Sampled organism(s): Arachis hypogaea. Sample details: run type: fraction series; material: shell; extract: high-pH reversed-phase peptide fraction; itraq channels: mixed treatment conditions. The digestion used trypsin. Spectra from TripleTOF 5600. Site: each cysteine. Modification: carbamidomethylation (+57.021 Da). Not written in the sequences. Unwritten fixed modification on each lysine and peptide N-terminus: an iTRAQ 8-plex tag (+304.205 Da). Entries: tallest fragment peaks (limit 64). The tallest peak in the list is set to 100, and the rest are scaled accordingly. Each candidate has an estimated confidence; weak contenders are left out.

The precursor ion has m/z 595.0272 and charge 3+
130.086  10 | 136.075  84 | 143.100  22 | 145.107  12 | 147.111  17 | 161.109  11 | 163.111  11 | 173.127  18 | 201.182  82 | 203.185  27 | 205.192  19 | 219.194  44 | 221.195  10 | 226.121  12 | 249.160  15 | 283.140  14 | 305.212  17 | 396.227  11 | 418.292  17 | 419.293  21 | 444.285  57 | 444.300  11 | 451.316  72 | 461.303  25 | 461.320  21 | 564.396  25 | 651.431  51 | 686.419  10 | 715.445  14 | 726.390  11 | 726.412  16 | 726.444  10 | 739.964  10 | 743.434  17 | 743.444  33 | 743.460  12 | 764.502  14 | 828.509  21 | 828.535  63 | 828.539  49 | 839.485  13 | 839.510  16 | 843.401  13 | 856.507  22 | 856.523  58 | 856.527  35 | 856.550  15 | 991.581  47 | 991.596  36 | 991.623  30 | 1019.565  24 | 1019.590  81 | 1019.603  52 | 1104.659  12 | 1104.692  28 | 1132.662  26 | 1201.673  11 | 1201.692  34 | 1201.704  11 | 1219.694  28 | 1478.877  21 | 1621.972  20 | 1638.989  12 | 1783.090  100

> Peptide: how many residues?
Number of residues: 10.

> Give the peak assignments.
ion	m/z
y1+ +K	451.32
y2+ +L	564.40
y3+ +S	651.43
y4+ +I	764.50
b1+ +R	461.32
b3+ +PQ	686.42
b4+ +G	743.44
b5+ +L	856.53
b6+ +Y	1019.59
b7+ +I	1132.66
b8+ +S	1219.69
b4-NH3+	726.41
b5-NH3+	839.51
b8-H2O+	1201.70
a4+	715.45
a5+	828.54
a6+	991.60
a7+	1104.69
prec+	1783.09
int PQG	283.14
int PQGL	396.23
Y immonium	136.08
whole tag	305.21

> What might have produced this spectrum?
- RPQGLYISLK [very high, 99%]